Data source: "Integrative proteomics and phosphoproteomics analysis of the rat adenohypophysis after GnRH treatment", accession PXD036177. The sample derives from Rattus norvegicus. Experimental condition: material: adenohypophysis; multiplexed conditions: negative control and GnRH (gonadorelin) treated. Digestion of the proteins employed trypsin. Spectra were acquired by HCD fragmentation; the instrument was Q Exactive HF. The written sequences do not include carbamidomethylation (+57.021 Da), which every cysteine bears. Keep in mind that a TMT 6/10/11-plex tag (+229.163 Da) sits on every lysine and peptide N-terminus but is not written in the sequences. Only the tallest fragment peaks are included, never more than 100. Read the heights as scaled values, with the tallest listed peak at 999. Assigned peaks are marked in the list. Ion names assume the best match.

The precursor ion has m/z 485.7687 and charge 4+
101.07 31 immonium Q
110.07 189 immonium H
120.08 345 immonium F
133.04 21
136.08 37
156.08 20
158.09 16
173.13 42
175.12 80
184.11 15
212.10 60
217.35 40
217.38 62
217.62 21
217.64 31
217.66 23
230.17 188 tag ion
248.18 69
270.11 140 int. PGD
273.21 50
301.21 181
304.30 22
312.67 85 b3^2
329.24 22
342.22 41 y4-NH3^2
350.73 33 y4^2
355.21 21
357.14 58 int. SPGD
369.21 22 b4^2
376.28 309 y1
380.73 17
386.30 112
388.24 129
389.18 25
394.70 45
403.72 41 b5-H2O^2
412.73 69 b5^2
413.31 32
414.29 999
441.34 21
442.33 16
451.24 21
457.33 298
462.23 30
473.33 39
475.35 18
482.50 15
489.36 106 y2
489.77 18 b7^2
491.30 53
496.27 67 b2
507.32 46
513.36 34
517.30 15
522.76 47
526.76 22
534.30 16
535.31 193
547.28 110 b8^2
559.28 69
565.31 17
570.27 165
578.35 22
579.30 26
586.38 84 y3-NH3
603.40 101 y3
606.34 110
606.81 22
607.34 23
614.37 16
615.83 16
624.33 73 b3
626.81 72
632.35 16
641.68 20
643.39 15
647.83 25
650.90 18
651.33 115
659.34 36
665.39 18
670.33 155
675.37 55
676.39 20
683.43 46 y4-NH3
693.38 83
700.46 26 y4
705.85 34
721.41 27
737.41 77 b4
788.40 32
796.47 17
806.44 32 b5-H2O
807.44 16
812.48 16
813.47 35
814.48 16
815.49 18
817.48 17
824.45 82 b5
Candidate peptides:
#1 EHQISPGDFPNLK	0.90
Modified residues: only the fixed ones; Elemental formula: C82[13C]8H140N20[15N]2O25; Calculated mass: 1939.0569 Da; Precursor mass error: -5.8 ppm; Explained intensity: 35%; Bonds covered: 10 of 12; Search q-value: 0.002; Source protein: EH domain-containing protein 3 (Ehd3, Q8R491); Location: 345-357; Protein's organism: Rattus norvegicus; Observed mass: 1939.046 Da